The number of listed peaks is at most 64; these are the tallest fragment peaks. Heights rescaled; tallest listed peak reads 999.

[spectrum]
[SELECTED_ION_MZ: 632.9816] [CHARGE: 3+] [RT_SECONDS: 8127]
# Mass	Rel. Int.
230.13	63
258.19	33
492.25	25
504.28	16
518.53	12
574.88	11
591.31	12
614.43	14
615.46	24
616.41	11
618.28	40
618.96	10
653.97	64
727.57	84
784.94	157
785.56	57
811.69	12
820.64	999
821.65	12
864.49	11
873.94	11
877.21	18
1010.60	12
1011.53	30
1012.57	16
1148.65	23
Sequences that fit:
1. (cam)-SLADFASLC(cam)FHVPFTK | 0.80
2. something else | 0.20
Measured neutral mass: 1895.923 Da
Fragment ions:
y14²⁺: 820.64
y13²⁺: 784.94
y12²⁺: 727.57
y10²⁺: 618.28
b2: 258.19
y4: 492.25
y9: 1148.65

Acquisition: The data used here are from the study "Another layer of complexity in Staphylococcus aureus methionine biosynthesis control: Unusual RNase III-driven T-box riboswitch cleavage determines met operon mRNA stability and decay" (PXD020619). organism=Staphylococcus aureus subsp. aureus str. Newman. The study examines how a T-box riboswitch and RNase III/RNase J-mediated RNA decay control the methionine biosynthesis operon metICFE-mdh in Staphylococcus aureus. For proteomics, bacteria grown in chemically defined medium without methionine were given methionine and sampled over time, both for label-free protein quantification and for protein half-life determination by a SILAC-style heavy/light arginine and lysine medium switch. Experimental condition: strain: Newman; material: cells; medium: chemically defined medium without methionine; treatment: methionine addition after methionine deprivation; dose: 10 mM methionine; time: 240 min after methionine addition; method: Orbitrap Elite, label-free. Protein cleavage by trypsin. MS2 fragmentation method: CID. Fragment tolerance: 0.5 m/z.